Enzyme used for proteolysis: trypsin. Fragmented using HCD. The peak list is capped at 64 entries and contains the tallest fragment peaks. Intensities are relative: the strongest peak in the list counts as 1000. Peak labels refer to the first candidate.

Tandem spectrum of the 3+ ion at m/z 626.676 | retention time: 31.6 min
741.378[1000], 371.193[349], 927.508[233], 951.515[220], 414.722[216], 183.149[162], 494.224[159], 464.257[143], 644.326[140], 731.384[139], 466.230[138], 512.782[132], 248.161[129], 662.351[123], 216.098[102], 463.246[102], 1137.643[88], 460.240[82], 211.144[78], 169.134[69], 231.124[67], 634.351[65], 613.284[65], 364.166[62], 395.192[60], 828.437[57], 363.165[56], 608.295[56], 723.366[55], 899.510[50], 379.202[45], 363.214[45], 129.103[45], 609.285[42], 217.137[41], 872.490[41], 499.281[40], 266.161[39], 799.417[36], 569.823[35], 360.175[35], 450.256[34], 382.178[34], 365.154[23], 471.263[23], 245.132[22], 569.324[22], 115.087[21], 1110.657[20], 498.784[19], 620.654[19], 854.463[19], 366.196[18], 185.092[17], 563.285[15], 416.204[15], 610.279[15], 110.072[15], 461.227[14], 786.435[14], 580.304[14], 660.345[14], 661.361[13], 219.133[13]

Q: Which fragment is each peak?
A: [(248.161, "y2 +TK"), (460.240, "y4 +PD"), (644.326, "y6 +PS"), (741.378, "y7 +P"), (371.193, "y7^2"), (854.463, "y8 +I"), (951.515, "y9 +P"), (266.161, "b2 +KH"), (363.214, "b3 +P"), (660.345, "b6 +PAE"), (731.384, "b7 +A"), (366.196, "b7^2"), (828.437, "b8 +P"), (414.722, "b8^2"), (927.508, "b9 +V"), (464.257, "b9^2"), (512.782, "b10^2 +P"), (1137.643, "b11 +I"), (569.324, "b11^2"), (129.103, "y1-18"), (723.366, "y7-18"), (899.510, "a9"), (183.149, "internal PI-28"), (185.092, "internal PS"), (211.144, "internal PI"), (395.192, "internal PPAE"), (466.230, "internal PPAEA"), (494.224, "internal PPSPD"), (563.285, "internal PPAEAP"), (110.072, "imm H")]

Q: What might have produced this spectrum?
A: KHPPAEAPVPIPPSPDTK
Conf.: 0.99

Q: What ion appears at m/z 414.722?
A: Ion: b8^2. m/z: 414.722. Corresponds to the first 8 residues (KHPPAEAP), charge 2+.

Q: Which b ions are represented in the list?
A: b2, b3, b6, b7, b8, b9, b10 and b11.

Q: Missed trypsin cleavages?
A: The sequence shows 1: after K1.